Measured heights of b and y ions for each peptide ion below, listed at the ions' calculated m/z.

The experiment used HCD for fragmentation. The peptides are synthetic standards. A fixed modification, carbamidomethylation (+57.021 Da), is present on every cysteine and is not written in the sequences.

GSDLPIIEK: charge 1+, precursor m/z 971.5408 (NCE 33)
[147.113,100] <y1>
[260.088,260] <b3>
[276.155,160] <y2>
[373.172,230] <b4>
[389.239,470] <y3>
[470.225,410] <b5>
[502.324,50] <y4>
[583.309,390] <b6>
[599.376,1000] <y5>
[696.393,120] <b7>
[712.460,180] <y6>
[825.435,50] <b8>
[827.487,20] <y7>

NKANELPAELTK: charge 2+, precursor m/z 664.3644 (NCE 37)
[147.113,210] <y1>
[243.145,290] <b2>
[248.160,340] <y2>
[314.182,250] <b3>
[361.245,170] <y3>
[490.287,130] <y4>
[557.268,50] <b5>
[561.324,50] <y5>
[607.343,100] <y11 2+>
[658.377,1000] <y6>
[670.352,120] <b6>
[767.405,30] <b7>
[771.461,220] <y7>
[838.442,70] <b8>
[900.504,90] <y8>
[967.484,80] <b9>
[1014.547,240] <y9>
[1085.584,300] <y10>

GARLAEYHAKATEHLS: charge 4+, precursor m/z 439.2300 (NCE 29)
[106.050,140] <y1>
[110.071,280] <H immonium>
[129.066,20] <b2>
[219.134,120] <y2>
[235.148,30] <b5 2+>
[285.167,100] <b3>
[293.645,10] <y5 2+>
[299.669,20] <b6 2+>
[331.842,60] <y9 3+>
[356.193,50] <y3>
[386.196,150] <y10 3+>
[390.212,30] <b11 3+>
[393.211,10] <y7 2+>
[398.251,60] <b4>
[428.730,90] <y8 2+>
[449.730,170] <b8 2+>
[469.288,140] <b5>
[485.249,110] <b9 2+>
[497.259,310] <y9 2+>
[512.595,1000] <b14 3+>
[542.618,30] <y14 3+>
[549.296,60] <b10 2+>
[550.290,90] <b15 3+>
[566.297,20] <y15 3+>
[578.791,80] <y10 2+>
[584.815,20] <b11 2+>
[586.283,50] <y5>
[598.331,320] <b6>
[643.312,40] <y11 2+>
[657.320,30] <y6>
[678.831,20] <y12 2+>
[699.860,50] <b13 2+>
[761.394,100] <b7>
[768.389,40] <b14 2+>
[785.415,20] <y7>
[856.452,20] <y8>

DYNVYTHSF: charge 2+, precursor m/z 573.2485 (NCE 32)
[166.086,310] <y1>
[253.118,110] <y2>
[279.098,720] <b2>
[377.182,60] <y6 2+>
[390.177,950] <y3>
[393.140,700] <b3>
[434.203,20] <y7 2+>
[447.193,50] <b7 2+>
[491.225,550] <y4>
[492.209,160] <b4>
[654.288,1000] <y5>
[753.357,310] <y6>
[867.400,570] <y7>

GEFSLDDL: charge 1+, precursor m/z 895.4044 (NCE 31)
[132.102,111] <y1>
[187.071,1000] <b2>
[247.129,432] <y2>
[334.140,889] <b3>
[362.156,370] <y3>
[421.172,951] <b4>
[475.240,271] <y4>
[534.256,161] <b5>
[562.272,111] <y5>
[649.283,136] <b6>

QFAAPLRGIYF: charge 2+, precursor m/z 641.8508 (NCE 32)
[166.086,330] <y1>
[276.134,140] <b2>
[329.150,250] <y2>
[347.171,140] <b3>
[418.208,30] <b4>
[433.250,100] <y7 2+>
[468.769,70] <y8 2+>
[559.311,50] <b10 2+>
[655.356,70] <y5>
[768.440,40] <y6>
[865.493,1000] <y7>
[936.530,430] <y8>
[954.552,60] <b9>
[1007.567,710] <y9>
[1154.636,80] <y10>

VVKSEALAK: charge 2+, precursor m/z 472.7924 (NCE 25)
[147.113,150] <y1>
[199.144,300] <b2>
[218.150,60] <y2>
[327.239,20] <b3>
[331.234,20] <y3>
[373.724,830] <y7 2+>
[402.271,40] <y4>
[423.258,350] <y8 2+>
[531.314,100] <y5>
[543.314,10] <b5>
[614.351,20] <b6>
[618.346,520] <y6>
[727.435,50] <b7>
[746.441,1000] <y7>
[798.472,60] <b8>
[845.509,90] <y8>

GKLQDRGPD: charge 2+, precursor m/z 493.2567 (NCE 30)
[186.124,520] <b2>
[231.098,60] <y2>
[288.119,40] <y3>
[299.208,160] <b3>
[400.698,50] <y7 2+>
[426.738,30] <b8 2+>
[427.266,20] <b4>
[444.220,110] <y4>
[464.746,150] <y8 2+>
[542.293,30] <b5>
[559.247,210] <y5>
[687.306,520] <y6>
[698.394,30] <b6>
[755.416,20] <b7>
[800.390,1000] <y7>

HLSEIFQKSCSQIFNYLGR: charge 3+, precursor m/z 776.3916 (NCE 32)
[175.119,160] <y1>
[232.140,200] <y2>
[251.150,1000] <b2>
[338.182,80] <b3>
[345.224,130] <y3>
[467.225,160] <b4>
[508.288,150] <y4>
[535.785,70] <b9 2+>
[580.309,270] <b5>
[622.331,290] <y5>
[727.377,220] <b6>
[736.869,120] <y12 2+>
[769.399,750] <y6>
[855.436,240] <b7>
[874.433,170] <y14 2+>
[882.483,390] <y7>
[930.975,110] <y15 2+>
[983.531,50] <b8>
[1010.542,190] <y8>
[1039.012,360] <y17 2+>
[1095.554,140] <y18 2+>
[1097.574,440] <y9>
[1257.604,400] <y10>
[1344.636,740] <y11>
[1472.731,220] <y12>
[1600.790,70] <y13>